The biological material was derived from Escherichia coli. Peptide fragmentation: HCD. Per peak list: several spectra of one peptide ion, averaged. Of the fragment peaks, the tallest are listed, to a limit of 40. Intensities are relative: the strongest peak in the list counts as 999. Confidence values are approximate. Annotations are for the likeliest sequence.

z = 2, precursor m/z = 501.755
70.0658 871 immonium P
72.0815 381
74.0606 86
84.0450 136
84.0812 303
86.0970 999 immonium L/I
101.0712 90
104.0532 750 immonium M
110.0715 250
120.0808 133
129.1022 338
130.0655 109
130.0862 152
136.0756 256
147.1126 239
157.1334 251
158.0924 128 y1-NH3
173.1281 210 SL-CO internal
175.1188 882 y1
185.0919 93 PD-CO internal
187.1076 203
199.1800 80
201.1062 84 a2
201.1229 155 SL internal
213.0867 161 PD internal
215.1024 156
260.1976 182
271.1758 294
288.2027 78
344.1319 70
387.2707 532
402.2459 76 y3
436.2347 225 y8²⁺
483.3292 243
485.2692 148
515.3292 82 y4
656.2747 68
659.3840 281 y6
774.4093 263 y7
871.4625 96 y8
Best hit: MPDGSLLNR - 98%
Modifications: none | Bond coverage: 6 of 8 | Protein match: Cytoplasmic trehalase (treF, P62601) | Residues the ladder does not order: G4-S5, L7-N8